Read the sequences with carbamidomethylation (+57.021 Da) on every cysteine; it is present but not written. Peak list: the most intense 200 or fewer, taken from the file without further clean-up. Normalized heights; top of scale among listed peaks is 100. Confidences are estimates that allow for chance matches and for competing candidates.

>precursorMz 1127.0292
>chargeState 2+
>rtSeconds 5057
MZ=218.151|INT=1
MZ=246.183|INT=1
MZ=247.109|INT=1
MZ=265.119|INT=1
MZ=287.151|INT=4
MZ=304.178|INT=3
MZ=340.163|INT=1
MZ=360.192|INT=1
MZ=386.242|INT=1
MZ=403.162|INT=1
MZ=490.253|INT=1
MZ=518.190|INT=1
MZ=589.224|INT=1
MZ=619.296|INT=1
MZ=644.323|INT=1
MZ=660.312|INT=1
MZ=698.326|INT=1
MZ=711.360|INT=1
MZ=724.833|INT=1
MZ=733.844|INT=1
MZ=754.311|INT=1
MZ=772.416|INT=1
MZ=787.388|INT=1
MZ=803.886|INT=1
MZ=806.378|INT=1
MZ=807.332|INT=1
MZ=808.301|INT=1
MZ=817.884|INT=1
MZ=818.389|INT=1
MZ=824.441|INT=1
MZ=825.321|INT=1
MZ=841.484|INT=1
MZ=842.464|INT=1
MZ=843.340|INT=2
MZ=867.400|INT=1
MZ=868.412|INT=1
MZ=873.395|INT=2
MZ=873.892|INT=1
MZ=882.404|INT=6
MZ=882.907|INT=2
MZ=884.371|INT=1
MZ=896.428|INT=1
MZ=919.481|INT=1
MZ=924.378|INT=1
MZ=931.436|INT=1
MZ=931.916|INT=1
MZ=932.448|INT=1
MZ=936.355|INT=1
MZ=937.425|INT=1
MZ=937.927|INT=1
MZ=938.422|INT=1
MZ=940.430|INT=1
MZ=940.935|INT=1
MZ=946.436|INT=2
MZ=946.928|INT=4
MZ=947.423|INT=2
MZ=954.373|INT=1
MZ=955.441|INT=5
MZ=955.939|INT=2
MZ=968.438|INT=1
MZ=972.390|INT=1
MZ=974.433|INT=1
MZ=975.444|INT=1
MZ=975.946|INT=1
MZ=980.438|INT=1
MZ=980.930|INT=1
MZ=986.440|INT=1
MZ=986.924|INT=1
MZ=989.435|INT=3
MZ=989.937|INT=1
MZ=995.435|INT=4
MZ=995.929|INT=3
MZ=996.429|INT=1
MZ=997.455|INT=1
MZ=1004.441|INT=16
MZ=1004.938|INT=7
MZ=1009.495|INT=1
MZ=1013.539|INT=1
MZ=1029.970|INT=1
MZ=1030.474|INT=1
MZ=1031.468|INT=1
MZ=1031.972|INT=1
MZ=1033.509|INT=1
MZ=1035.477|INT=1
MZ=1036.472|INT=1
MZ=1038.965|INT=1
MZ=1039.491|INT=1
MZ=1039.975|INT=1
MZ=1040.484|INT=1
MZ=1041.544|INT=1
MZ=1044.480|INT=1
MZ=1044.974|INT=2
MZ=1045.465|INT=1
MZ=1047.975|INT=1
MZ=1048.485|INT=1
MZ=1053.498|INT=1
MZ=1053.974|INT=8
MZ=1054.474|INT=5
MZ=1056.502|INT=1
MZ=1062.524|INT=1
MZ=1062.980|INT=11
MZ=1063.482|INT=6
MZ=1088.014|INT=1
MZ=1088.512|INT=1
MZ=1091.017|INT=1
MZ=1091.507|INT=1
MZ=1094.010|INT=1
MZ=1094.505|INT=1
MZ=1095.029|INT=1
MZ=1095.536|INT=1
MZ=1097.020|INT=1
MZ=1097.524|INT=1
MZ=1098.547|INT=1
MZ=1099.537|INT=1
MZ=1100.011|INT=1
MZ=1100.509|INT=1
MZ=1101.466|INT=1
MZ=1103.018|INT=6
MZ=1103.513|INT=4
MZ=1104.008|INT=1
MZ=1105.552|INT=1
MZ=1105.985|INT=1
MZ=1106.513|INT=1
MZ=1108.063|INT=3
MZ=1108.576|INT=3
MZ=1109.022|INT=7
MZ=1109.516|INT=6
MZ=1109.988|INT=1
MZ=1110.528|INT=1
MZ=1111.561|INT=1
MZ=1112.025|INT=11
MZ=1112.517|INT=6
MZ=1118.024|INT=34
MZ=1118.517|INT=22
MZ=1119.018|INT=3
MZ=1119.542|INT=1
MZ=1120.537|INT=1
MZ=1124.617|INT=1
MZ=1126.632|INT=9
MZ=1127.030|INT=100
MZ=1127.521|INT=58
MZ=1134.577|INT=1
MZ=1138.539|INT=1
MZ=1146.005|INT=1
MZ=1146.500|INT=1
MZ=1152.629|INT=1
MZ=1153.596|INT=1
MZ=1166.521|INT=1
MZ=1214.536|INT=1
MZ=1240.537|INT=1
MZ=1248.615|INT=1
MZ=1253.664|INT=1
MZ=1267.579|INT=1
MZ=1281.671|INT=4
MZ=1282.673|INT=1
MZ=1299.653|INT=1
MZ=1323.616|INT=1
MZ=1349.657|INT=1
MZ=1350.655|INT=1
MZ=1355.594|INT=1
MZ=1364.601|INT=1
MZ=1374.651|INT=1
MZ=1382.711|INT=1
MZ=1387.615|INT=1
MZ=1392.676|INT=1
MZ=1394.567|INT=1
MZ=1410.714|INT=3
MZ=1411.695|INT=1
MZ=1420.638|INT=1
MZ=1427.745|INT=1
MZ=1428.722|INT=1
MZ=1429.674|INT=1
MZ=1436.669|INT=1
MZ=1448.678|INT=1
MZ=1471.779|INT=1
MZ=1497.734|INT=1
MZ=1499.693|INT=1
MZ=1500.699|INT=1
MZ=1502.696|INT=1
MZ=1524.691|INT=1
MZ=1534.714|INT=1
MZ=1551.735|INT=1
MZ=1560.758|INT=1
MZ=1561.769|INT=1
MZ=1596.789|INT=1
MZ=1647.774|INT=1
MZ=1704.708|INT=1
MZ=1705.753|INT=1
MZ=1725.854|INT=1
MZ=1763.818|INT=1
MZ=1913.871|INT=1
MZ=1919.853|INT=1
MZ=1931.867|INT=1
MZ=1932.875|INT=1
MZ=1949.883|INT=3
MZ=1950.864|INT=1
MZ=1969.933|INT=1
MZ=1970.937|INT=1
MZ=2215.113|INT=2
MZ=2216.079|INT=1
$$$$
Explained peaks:
246.183	y2 +VK
490.253	y4 +ED
843.340	y7 +SVE(ca)
972.390	y8 +E
1705.753	y14
1949.883	y16 +PF
975.444	y16 2+
1053.498	y17 2+ +R
304.178	b2 +FR
711.360	b5 +PFY
1152.629	b9
1281.671	b10 +E
1410.714	b11 +E
1497.734	b12 +S
1763.818	b14 +VE(ca)
882.404	b14 2+
946.928	b15 2+ +E
1004.441	b16 2+ +D
1053.974	b17 2+ +V
954.373	y8-H2O
1524.691	y13-H2O
1931.867	y16-H2O
1044.480	y17-H2O 2+
287.151	b2-NH3
873.395	b14-H2O 2+
937.927	b15-H2O 2+
995.435	b16-H2O 2+
1044.974	b17-H2O 2+
1382.711	a11
1118.024	prec-H2O 2+
1127.030	prec 2+
873.892	b14-H2O 2+ isotope
882.907	b14 2+ isotope
938.422	b15-H2O 2+ isotope
947.423	b15 2+ isotope
975.946	y16 2+ isotope
995.929	b16-H2O 2+ isotope
996.429	b16-H2O 2+ 2nd isotope
1004.938	b16 2+ isotope
1054.474	b17 2+ isotope
1118.517	prec-H2O 2+ isotope
1119.018	prec-H2O 2+ 2nd isotope
1282.673	b10 isotope
1932.875	y16-H2O isotope
Peptide matches:
#1 FRPFYLSQLEESVEEDVK with a calcium ion in place of two protons (+37.947 Da) (unlocalised) (prob. 0.90)
Protein match: Receptor-interacting serine/threonine-protein kinase 1 (RIPK1, Q13546) | Position in protein: 285-302 | Precursor neutral mass: 2252.044 Da

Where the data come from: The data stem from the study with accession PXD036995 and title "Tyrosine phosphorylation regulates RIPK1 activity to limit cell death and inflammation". Organism: Homo sapiens. The sample: strain: HEK293T; material: cells; genotype: overexpression of Flag-tagged human RIPK1; treatment: anti-Flag pull-down of Flag-RIPK1; extract: anti-Flag immunoprecipitate, in-gel tryptic digest. The enzyme used for digestion was trypsin. Note that the data were acquired on Orbitrap Fusion with HCD fragmentation.